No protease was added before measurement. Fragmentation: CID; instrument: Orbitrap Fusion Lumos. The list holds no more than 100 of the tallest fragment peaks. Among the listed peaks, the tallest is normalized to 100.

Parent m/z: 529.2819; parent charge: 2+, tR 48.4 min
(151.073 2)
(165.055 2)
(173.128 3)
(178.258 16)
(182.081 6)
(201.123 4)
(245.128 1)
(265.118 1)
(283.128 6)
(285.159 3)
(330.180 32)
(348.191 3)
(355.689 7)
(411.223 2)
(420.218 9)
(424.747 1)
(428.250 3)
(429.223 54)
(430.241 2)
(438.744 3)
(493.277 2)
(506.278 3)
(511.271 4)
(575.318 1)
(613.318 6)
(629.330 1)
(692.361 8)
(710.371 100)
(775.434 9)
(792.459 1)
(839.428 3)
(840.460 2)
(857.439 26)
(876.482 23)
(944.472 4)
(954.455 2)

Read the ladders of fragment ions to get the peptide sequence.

With m/z 529.2819 and charge 2+, the precursor has a neutral mass of 1056.549 Da.

y ladder, starting at 19.018 for water plus a proton, read from the C-terminus:
y1 182.081: +163.063 = Y
y2 283.128: +101.047 = T
y3 411.223: +128.095 = K
y5 613.318: +202.095 = a gap consistent with A + M, or C + V, or T + T
y6 710.371: +97.053 = P
y7 857.439: +147.068 = F
y8 944.472: +87.033 = S
Intact peptide (MH+) less the final y ion: 113.08 = L/I

b ladder, read from the N-terminal end, beginning with a proton (1.007):
b2 201.123: +200.116 = a gap consistent with L/I + S, or T + V
b3 348.191: +147.068 = F
b ion 775.434: +427.243 = an open gap
b ion 876.482: +101.048 = T
Going from the last b ion to the whole peptide (MH+ minus water): 163.06 = Y

These singly charged ions give only part of the sequence: LSFP<gap 202.095>KTY. L stands for leucine or isoleucine, which have the same mass.

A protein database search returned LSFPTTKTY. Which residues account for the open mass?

The gap of 202.095 is TT, calculated 202.095.
The whole peptide comes to 1056.549 Da, against 1056.549 measured.

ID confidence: 0.99
Explained peaks:
mz,ion
173.128,a2+
182.081,y1+
201.123,b2+
245.128,int FP
265.118,y2-H2O+
283.128,y2+
330.180,b3-H2O+
348.191,b3+
355.689,y6++
411.223,y3+
420.218,y7-H2O++
428.250,int PTTK
429.223,y7++
438.744,b8++
613.318,y5+
629.330,b6-H2O+
692.361,y6-H2O+
710.371,y6+
775.434,b7+
839.428,y7-H2O+
857.439,y7+
876.482,b8+
944.472,y8+